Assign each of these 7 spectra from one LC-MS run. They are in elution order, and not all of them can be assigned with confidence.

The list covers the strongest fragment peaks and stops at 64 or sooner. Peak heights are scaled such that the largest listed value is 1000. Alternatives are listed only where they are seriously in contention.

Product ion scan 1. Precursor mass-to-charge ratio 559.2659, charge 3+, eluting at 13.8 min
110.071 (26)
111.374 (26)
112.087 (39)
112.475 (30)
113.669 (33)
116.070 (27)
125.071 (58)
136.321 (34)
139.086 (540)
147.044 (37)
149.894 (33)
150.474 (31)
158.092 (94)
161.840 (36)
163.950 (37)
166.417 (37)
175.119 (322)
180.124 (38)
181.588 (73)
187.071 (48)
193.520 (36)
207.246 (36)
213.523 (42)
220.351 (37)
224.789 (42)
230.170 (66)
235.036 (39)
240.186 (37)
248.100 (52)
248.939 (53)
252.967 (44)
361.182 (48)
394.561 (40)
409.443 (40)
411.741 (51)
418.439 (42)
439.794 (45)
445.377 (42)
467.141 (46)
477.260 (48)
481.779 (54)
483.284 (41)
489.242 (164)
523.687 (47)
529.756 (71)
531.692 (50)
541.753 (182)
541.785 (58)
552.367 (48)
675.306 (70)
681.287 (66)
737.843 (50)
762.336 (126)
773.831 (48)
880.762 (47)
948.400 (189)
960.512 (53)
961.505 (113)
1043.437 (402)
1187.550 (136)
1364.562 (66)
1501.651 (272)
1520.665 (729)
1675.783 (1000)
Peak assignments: none
Peptide call: no reliable match

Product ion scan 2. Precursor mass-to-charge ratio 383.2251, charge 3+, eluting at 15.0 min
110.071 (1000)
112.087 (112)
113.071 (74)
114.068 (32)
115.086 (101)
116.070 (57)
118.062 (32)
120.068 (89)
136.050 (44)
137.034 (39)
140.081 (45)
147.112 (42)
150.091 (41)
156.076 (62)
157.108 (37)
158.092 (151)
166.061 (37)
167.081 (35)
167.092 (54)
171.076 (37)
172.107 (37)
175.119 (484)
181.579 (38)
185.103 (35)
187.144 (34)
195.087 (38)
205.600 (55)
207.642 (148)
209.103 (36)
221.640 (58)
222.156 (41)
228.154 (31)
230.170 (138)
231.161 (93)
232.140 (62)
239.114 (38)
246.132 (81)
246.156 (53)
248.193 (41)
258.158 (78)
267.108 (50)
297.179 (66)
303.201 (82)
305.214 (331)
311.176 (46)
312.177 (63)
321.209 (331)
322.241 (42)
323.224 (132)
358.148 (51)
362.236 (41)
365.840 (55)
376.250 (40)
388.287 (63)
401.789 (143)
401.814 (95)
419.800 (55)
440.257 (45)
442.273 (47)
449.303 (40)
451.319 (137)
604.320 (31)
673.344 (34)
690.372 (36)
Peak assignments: none
Peptide call: no reliable match

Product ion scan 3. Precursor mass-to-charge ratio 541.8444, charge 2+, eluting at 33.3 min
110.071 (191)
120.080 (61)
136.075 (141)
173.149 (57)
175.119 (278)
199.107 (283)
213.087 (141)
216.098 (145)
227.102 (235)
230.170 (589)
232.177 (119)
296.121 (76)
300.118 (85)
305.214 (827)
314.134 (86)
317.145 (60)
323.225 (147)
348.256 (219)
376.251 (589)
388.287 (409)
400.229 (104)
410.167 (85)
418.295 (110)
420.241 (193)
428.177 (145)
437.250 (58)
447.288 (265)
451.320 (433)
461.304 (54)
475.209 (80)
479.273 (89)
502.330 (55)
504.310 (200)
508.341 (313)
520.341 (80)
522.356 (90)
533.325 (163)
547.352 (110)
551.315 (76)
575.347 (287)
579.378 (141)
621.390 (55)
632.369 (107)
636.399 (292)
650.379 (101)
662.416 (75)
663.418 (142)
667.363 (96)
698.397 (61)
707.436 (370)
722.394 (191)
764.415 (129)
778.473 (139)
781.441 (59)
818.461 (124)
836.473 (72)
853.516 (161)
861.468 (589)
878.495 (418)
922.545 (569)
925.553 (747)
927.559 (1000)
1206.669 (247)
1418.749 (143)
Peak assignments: none
Peptide call: unassigned

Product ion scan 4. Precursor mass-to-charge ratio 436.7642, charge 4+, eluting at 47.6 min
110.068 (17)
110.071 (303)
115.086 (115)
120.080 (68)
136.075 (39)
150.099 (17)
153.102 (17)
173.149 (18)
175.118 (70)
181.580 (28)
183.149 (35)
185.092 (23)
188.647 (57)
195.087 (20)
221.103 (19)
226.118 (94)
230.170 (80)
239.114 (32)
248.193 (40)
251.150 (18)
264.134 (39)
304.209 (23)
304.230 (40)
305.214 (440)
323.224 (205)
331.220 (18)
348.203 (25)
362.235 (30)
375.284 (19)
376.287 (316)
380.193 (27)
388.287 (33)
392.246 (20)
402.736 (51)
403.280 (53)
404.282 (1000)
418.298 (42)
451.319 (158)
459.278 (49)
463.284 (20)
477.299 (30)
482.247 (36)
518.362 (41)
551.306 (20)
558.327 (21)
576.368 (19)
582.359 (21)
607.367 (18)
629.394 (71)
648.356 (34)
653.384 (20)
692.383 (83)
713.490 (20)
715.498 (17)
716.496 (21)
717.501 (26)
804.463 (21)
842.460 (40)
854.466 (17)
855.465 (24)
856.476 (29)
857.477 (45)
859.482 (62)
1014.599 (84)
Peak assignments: none
Peptide call: unassigned

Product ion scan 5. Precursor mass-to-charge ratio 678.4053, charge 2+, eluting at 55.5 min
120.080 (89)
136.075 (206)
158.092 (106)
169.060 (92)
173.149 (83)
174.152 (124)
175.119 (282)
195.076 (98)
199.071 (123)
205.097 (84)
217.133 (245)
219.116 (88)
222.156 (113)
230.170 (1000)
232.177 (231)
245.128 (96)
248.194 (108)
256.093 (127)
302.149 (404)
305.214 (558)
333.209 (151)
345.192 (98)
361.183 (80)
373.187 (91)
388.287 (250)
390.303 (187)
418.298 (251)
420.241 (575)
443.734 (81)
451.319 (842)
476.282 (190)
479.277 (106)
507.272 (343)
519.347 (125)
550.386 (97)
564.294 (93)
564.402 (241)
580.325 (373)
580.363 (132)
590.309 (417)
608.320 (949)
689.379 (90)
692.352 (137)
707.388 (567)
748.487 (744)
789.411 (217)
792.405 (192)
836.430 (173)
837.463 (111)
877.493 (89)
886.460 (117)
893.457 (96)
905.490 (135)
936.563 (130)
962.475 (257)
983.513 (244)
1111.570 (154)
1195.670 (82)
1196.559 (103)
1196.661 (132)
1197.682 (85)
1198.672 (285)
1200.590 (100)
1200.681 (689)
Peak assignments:
| m/z | ion |
|---|---|
| 451.32 | y1 |
| 564.40 | y2 |
| 748.49 | y4 |
| 936.56 | y6 |
| 420.24 | b1 |
| 507.27 | b2 |
| 608.32 | b3 |
| 792.41 | b5 |
| 905.49 | b6 |
| 590.31 | b3-H2O |
| 479.28 | a2 |
| 580.33 | a3 |
| 877.49 | a6 |
| 305.21 | cleaved tag |
Peptide call: [TMTpro]-DSTPSLK[TMTpro] (prob. 50%)

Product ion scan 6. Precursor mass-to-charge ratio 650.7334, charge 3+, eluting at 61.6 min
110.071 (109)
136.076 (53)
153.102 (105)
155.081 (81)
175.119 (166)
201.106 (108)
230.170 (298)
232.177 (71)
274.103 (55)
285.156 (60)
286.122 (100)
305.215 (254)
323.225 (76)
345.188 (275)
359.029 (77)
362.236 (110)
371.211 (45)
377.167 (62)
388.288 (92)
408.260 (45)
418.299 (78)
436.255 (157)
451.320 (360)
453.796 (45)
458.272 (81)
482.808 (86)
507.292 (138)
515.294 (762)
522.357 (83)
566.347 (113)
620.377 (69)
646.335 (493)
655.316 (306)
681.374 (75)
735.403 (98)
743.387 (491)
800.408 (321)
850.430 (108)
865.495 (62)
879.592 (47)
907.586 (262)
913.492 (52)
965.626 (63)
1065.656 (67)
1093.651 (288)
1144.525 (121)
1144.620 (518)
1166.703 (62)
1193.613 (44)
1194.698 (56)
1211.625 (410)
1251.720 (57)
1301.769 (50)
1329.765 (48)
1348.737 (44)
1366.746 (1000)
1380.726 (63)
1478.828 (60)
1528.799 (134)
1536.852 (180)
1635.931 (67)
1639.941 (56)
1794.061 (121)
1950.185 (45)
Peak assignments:
| m/z | ion |
|---|---|
| 451.32 | y1 |
| 522.36 | y2 |
| 418.30 | b1 |
| 965.63 | b3 |
| 1166.70 | b6 |
| 1329.77 | b7 |
| 1301.77 | a7 |
| 1950.19 | precursor |
| 136.08 | immonium Y |
| 305.22 | cleaved tag |
Peptide call: [TMTpro]-IK[TMTpro]DGGSYVAK[TMTpro] (prob. 85%)
Mass error: +0.8 ppm
Protein's organism: Mus musculus

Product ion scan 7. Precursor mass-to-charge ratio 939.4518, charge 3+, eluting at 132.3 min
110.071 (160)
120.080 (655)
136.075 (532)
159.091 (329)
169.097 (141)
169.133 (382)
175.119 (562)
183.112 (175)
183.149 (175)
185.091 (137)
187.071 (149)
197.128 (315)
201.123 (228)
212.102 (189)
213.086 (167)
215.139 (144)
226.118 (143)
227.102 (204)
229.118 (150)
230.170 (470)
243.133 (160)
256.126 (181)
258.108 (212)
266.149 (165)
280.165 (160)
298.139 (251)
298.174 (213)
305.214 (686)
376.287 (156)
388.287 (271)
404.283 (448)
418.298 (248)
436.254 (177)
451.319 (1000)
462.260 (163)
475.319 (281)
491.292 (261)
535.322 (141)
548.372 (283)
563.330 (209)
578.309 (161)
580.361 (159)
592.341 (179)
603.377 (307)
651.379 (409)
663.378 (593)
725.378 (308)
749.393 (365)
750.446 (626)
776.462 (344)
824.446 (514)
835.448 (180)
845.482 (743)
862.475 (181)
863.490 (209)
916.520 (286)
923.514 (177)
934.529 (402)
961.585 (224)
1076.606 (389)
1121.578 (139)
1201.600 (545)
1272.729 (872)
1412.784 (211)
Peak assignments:
| m/z | ion |
|---|---|
| 175.12 | y1 |
| 436.25 | b1 |
| 535.32 | b2 |
| 776.46 | b4 |
| 863.49 | b5 |
| 934.53 | b6 |
| 845.48 | b5-H2O |
| 916.52 | b6-H2O |
| 305.21 | cleaved tag |
Peptide call: [TMTpro]-MVLQSALQDTPETAENM[Oxidation]VEM[Oxidation]SR (prob. 75%)

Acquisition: Source organism: Mus musculus. Recorded for this sample: material: chondrocytes; extract: total protein (unenriched); fraction: 04. The peptides result from digestion with trypsin. These spectra were measured on Orbitrap Fusion Lumos.